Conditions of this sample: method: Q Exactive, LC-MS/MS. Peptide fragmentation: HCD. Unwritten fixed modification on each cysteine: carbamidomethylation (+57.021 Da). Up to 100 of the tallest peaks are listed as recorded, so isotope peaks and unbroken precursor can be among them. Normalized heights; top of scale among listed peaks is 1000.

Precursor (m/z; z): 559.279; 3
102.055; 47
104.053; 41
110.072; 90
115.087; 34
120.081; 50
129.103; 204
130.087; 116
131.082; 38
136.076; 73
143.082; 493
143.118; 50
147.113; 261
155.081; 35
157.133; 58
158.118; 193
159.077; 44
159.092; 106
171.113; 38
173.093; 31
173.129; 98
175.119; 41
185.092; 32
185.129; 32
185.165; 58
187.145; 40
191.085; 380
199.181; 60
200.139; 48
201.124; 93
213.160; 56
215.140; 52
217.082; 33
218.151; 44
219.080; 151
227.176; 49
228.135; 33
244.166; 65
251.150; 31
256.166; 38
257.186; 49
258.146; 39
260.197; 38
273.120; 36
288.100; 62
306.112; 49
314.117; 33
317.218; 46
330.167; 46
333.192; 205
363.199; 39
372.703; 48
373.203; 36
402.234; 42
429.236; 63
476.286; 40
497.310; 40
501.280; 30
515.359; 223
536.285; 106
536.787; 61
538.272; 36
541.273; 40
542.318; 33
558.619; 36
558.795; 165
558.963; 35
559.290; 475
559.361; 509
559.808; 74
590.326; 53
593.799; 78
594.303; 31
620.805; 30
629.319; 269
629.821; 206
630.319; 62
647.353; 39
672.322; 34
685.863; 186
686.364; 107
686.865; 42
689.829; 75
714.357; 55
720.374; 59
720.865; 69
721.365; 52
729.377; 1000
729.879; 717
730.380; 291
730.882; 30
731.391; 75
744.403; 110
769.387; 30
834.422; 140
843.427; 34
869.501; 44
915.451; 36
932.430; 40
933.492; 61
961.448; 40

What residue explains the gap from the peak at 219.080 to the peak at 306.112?
The residue matching the gap of 87.032 is serine (S), residue mass 87.032.

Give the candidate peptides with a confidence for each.
1. SMSLADRGNPGNITSR - firm

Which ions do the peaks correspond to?
y14++ at 729.377; y14++ iso1 at 729.879; a2 at 191.085; y14++ iso2 at 730.380; y12++ at 629.319; y12++ iso1 at 629.821; y13++ at 685.863; b2 at 219.080; y7 at 744.403; y13++ iso1 at 686.364; y10++ at 536.285; y11++ at 593.799; y14-NH3++ at 720.865; b3-H2O at 288.100; y12++ iso2 at 630.319; y10++ iso1 at 536.787; y14-H2O++ at 720.374; y5 at 590.326; y14-NH3++ iso1 at 721.365; b3 at 306.112; y7++ at 372.703; y13++ iso2 at 686.865; immonium M at 104.053; y1 at 175.119; b9 at 932.430; y4 at 476.286; y3 at 363.199; y6 at 647.353; y7++ iso1 at 373.203; y11++ iso1 at 594.303; y12-NH3++ at 620.805; y14++ iso3 at 730.882

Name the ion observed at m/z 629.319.
The peak at m/z 629.319 belongs to y12++, i.e. the last 12 residues (ADRGNPGNITSR), charge 2+.